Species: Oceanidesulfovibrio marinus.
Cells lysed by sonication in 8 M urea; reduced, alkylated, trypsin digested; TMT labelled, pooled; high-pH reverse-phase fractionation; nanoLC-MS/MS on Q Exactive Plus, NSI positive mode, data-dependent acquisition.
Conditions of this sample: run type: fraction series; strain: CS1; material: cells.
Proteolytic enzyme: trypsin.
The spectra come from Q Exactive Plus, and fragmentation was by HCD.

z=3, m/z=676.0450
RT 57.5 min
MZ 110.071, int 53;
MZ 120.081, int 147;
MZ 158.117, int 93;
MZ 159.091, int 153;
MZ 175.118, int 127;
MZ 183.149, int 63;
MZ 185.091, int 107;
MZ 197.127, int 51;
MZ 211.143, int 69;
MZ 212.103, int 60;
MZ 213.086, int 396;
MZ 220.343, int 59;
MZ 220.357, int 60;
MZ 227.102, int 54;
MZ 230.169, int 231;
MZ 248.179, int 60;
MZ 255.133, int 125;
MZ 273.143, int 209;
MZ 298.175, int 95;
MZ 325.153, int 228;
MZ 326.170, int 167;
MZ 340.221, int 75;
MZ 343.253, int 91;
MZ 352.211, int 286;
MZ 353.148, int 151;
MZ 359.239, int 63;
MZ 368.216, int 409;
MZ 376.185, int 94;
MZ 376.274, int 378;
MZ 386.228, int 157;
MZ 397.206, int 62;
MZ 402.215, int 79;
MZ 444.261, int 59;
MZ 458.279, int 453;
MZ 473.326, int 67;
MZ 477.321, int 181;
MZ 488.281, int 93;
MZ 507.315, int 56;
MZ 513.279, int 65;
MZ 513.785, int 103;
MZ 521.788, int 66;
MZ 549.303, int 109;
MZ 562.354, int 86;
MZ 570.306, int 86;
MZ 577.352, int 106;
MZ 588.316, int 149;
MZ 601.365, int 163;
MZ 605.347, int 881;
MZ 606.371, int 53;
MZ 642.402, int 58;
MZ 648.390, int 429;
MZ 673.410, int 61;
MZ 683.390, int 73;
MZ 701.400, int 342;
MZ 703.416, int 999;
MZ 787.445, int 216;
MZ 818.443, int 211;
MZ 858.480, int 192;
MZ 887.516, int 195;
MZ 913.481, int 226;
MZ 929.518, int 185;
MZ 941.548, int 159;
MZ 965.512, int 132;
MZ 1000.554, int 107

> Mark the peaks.
y1 +R 175.118
y3 +LA 359.239
y4 +E 488.281
y5 +L 601.365
y6 +W 787.445
y7 +A 858.480
y8 +A 929.518
y9 +A 1000.554
b2 +[+229.1629]-GD 402.215
b4 +VS 588.316
b5 +L 701.400
b7 +PD 913.481
b4-H2O 570.306
b5-H2O 683.390
a5 673.410
internal SLP 298.175
internal LPD 326.170
internal PDLA 397.206
W immonium 159.091
cleaved tag 230.169

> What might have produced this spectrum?
[+229.1629]-GDVSLPDLAAAWLELAR
Est. probability: 0.99

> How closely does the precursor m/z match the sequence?
The m/z calculates to 676.0439, so the error is +1.7 ppm.

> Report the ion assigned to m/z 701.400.
For m/z 701.400, the assignment is b5: the first 5 residues (GDVSL), charge 1+.

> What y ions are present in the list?
y1, y3, y4, y5, y6, y7, y8 and y9.